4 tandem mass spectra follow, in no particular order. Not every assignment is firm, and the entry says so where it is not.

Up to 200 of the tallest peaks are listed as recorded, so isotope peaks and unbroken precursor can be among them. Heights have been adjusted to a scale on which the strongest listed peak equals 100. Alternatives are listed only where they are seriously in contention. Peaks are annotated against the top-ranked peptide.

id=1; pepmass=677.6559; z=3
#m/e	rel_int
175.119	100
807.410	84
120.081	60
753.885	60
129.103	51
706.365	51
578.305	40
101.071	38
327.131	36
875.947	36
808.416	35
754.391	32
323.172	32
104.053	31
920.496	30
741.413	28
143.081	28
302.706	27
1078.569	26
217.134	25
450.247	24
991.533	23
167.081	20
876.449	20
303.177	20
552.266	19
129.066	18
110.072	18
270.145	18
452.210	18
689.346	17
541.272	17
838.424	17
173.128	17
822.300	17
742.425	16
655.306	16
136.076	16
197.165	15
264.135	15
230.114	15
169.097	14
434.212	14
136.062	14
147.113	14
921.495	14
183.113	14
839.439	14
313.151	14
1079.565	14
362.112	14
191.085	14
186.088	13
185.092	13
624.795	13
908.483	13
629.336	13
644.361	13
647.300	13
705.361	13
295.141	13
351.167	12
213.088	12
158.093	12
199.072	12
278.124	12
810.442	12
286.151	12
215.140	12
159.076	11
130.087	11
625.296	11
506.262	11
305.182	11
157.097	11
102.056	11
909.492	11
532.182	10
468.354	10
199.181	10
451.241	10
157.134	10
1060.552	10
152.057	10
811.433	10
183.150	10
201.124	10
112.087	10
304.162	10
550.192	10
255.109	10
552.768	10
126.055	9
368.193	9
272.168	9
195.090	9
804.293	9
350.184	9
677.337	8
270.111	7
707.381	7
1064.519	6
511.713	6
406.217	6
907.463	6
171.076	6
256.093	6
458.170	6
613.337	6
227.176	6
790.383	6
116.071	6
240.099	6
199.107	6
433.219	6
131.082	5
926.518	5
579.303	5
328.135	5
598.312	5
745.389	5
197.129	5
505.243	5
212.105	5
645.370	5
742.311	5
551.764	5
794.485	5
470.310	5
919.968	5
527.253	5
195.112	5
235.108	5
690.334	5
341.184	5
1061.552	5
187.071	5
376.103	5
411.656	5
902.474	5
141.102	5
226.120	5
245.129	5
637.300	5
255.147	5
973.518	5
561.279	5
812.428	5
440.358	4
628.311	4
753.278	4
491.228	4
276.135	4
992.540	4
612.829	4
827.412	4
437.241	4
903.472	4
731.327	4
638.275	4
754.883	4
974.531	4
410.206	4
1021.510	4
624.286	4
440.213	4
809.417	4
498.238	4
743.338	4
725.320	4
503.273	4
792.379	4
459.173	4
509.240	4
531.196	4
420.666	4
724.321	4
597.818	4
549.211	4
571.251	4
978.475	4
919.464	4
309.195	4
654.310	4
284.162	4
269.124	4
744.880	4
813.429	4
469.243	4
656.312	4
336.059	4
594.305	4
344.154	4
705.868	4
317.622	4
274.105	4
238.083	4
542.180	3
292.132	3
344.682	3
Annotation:
175.119 y1 +R
303.177 y2 +Q
450.247 y3 +F
578.305 y4 +Q
706.365 y5 +Q
807.410 y6 +T
920.496 y7 +L
991.533 y8 +A
1078.569 y9 +S
186.088 b2 +QG
753.278 b7
286.151 y2-NH3
433.219 y3-NH3
561.279 y4-NH3
790.383 y6-NH3
973.518 y8-H2O
1060.552 y9-H2O
255.109 b3-H2O
256.093 b3-NH3
368.193 b4-H2O
469.243 b5-H3PO4
549.211 b5-H2O
550.192 b5-NH3
655.306 b7-H3PO4
822.300 b8-H2O
101.071 a1
158.093 a2
274.105 int. GES
505.243 int. TQQF
102.056 imm E
112.087 imm R-NH3
120.081 imm F
579.303 y4 isotope
656.312 b7-H3PO4 isotope
808.416 y6 isotope
809.417 y6 2nd isotope
921.495 y7 isotope
992.540 y8 isotope
1061.552 y9-H2O isotope
1079.565 y9 isotope
Peptide call: QGSLT[Phospho]GESLSALTQQFQR
Estimated probability: 60%
Other contenders: QGS[Phospho]LTGESLSALTQQFQR (confidence 30%)
These differ only in where the modification sits.
Source protein: Spindle poison sensitivity protein Scp3 (NCU05007, Q7RWD0)

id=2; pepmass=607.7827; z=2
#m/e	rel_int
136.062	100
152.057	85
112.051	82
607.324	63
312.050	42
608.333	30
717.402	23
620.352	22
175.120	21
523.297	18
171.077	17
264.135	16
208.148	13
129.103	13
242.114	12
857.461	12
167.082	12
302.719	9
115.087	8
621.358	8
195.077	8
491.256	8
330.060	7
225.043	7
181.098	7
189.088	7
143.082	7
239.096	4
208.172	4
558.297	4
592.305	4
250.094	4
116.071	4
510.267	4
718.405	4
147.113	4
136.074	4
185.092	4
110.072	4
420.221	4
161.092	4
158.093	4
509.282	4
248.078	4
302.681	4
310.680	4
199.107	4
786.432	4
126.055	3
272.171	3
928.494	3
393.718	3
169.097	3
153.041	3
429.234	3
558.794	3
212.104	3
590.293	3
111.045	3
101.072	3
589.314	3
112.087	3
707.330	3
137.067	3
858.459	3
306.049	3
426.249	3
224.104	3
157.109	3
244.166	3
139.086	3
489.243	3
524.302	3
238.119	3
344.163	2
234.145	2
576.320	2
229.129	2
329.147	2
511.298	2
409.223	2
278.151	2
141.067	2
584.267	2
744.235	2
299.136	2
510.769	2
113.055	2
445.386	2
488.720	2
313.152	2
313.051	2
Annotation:
175.120 y1 +R
272.171 y2 +P
426.249 y4 +PG
523.297 y5 +P
620.352 y6 +P
310.680 y6 2+
717.402 y7 +P
189.088 b2 +ST
157.109 y1-H2O
158.093 y1-NH3
409.223 y4-NH3
786.432 y8-H3PO4
393.718 y8-H3PO4 2+
857.461 y9-H3PO4
429.234 y9-H3PO4 2+
928.494 y10-H3PO4
171.077 b2-H2O
242.114 b3-H2O
313.152 b4-H2O
161.092 a2
112.087 imm R-NH3
524.302 y5 isotope
621.358 y6 isotope
718.405 y7 isotope
858.459 y9-H3PO4 isotope
Peptide call: STAAS[Phospho]PPPPGPR
Estimated probability: 99%
Theoretical neutral mass: 1213.5493 Da; Source protein: Sin3-associated polypeptide Sap18 (NCU00159, Q7RXP9); Stretches of unproven order: S1-T2, A3-S5, P9-G10

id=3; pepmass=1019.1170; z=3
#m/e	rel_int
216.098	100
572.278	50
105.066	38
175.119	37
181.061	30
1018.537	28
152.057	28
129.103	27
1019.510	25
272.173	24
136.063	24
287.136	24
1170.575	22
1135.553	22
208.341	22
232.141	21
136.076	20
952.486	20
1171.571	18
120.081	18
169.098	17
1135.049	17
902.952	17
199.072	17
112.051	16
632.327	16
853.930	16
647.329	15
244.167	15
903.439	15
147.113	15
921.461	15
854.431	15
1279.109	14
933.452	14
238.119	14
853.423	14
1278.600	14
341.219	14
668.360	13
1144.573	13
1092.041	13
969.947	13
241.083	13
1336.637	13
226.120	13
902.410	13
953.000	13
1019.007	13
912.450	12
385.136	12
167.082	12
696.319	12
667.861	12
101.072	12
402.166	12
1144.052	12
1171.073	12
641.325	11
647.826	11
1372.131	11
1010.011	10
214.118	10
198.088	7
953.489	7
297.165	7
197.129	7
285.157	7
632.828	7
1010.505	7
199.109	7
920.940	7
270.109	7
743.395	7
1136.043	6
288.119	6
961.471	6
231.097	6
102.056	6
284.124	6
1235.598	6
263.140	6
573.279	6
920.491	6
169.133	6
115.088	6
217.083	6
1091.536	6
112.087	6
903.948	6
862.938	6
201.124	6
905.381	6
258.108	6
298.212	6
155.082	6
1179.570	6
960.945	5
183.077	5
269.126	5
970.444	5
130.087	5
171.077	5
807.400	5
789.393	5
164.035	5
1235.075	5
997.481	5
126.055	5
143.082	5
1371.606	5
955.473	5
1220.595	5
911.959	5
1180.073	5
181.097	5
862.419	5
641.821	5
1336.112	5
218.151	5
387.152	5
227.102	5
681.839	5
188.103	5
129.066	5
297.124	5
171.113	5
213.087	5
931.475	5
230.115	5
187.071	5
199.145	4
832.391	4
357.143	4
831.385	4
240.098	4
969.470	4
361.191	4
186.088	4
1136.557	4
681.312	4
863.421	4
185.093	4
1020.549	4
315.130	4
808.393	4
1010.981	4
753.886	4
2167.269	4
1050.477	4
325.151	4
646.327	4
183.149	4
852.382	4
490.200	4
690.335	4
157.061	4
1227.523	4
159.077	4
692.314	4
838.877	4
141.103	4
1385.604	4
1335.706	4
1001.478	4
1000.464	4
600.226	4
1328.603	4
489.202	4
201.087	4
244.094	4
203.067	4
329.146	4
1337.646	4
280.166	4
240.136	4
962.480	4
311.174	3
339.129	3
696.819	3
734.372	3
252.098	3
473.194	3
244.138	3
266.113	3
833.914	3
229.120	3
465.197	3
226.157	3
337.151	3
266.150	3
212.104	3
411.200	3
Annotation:
175.119 y1 +R
232.141 y2 +G
361.191 y3 +E
181.097 y3 2+
238.119 y4 2+ +N
572.278 y5 +P
681.312 y12 2+
902.410 y18 2+
1001.478 y20 2+ +VV
216.098 b2 +SQ
287.136 b3 +A
402.166 b4 +D
489.202 b5 +S
852.382 y8-H3PO4
632.327 y12-H3PO4 2+
681.839 y13-H3PO4 2+
753.886 y15-H3PO4 2+
789.393 y16-H3PO4 2+
853.423 y18-H3PO4 2+
902.952 y19-H3PO4 2+
952.486 y20-H3PO4 2+
1010.011 y21-H3PO4 2+
1050.477 y21-NH3 2+
1091.536 y22-H3PO4 2+
1135.049 y23-H3PO4 2+
1170.575 y24-H3PO4 2+
1235.075 y25-H3PO4 2+
1278.600 y26-H3PO4 2+
1336.112 y27-H3PO4 2+
198.088 b2-H2O
199.072 b2-NH3
269.126 b3-H2O
270.109 b3-NH3
385.136 b4-NH3
600.226 b6-H2O
188.103 a2
212.104 int. AAS-H2O
230.115 int. AAS
288.119 int. SEA
315.130 int. QAD
465.197 int. SYDV
101.072 imm Q
102.056 imm E
112.087 imm R-NH3
136.076 imm Y
573.279 y5 isotope
632.828 y12-H3PO4 2+ isotope
853.930 y18-H3PO4 2+ isotope
854.431 y18-H3PO4 2+ 2nd isotope
1010.505 y21-H3PO4 2+ isotope
1092.041 y22-H3PO4 2+ isotope
1135.553 y23-H3PO4 2+ isotope
1171.073 y24-H3PO4 2+ isotope
1171.571 y24-H3PO4 2+ 2nd isotope
1279.109 y26-H3PO4 2+ isotope
Peptide call: SQADSEASYDVVGAASGVPSRAPNS[Phospho]PNEGR
Estimated probability: 55%
Other contenders: SQADSEASYDVVGAAS[Phospho]GVPSRAPNSPNEGR (confidence 35%); SQADSEASYDVVGAASGVPS[Phospho]RAPNSPNEGR (confidence 10%)
These differ only in where the modification sits.
Source protein: BSD domain-containing protein (NCU03906, F5H9U3)

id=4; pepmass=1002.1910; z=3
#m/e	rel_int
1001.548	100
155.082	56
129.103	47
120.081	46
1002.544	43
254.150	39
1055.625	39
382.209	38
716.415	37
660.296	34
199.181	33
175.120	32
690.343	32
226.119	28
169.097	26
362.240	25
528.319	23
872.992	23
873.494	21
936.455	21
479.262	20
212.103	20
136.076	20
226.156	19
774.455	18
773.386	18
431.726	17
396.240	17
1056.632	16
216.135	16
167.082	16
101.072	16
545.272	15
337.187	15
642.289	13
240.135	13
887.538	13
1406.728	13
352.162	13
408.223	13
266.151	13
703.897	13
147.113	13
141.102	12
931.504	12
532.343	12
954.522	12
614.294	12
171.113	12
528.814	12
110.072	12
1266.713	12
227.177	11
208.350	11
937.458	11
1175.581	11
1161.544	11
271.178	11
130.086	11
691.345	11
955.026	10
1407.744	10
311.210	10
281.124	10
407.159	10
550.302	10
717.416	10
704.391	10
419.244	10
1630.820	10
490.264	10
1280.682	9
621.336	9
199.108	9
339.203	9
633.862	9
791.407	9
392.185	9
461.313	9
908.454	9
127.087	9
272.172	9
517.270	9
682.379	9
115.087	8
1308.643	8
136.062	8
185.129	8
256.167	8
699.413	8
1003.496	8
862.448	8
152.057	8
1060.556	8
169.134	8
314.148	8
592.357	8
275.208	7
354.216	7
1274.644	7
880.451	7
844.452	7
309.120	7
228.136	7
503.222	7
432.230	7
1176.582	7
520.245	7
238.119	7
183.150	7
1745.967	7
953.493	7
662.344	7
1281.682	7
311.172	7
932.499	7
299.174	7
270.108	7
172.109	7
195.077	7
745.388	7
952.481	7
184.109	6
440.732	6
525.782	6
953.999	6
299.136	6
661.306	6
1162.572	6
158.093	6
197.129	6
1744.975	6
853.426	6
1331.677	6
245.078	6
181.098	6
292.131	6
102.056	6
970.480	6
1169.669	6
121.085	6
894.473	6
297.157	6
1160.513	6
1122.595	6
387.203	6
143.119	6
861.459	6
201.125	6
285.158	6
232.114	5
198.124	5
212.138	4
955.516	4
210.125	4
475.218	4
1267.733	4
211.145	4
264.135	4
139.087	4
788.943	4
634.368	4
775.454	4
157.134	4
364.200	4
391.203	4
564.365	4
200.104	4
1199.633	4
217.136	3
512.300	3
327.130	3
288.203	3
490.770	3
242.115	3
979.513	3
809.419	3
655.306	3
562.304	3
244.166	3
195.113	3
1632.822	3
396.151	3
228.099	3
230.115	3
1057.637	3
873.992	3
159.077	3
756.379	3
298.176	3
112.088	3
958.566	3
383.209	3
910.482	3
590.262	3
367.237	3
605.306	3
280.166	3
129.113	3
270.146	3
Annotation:
147.113 y1 +K
275.208 y2 +K
362.240 y3 +S
461.313 y4 +V
532.343 y5 +A
774.455 y7 +NQ
887.538 y8 +L
958.566 y9 +A
1055.625 y10 +P
528.319 y10 2+
1169.669 y11 +N
1266.713 y12 +P
633.862 y12 2+
809.419 y15 2+ +IAS[Phospho]
227.177 b2 +LL
129.103 y1-H2O
130.086 y1-NH3
703.897 y14-H3PO4 2+
788.943 y16-H3PO4 2+
1744.975 y18-H3PO4
872.992 y18-H3PO4 2+
954.522 y19-H3PO4 2+
199.181 a2
226.119 int. PAG
254.150 int. PGV
285.158 int. GVQ
299.174 int. ALN
314.148 int. NQA
339.203 int. PAGI
367.237 int. LPGV
382.209 int. PGVQ
392.185 int. YDI
407.159 int. QYD
520.245 int. QYDI
545.272 int. PGVQY
660.296 int. PGVQYD
101.072 imm Q
136.076 imm Y
383.209 int. PGVQ isotope
634.368 y12 2+ isotope
775.454 y7 isotope
873.494 y18-H3PO4 2+ isotope
873.992 y18-H3PO4 2+ 2nd isotope
955.026 y19-H3PO4 2+ isotope
1056.632 y10 isotope
1057.637 y10 2nd isotope
1745.967 y18-H3PO4 isotope
Peptide call: LLPGVQYDIYPAGIAS[Phospho]PNPALNQAVSKK
Estimated probability: 90%
Theoretical neutral mass: 3003.5471 Da; Source protein: MIF4G domain-containing protein (NCU07868, U9WGE0); Stretches of unproven order: P3-G13, I14-S16, N22-Q23

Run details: The sample analysed here came from Neurospora crassa. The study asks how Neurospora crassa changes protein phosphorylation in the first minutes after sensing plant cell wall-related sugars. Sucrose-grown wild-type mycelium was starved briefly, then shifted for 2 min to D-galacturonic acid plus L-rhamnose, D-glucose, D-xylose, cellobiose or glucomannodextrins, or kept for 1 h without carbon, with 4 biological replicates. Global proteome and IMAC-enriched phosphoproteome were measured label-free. The proteins underwent trypsin digestion. Analysis was carried out on Q Exactive.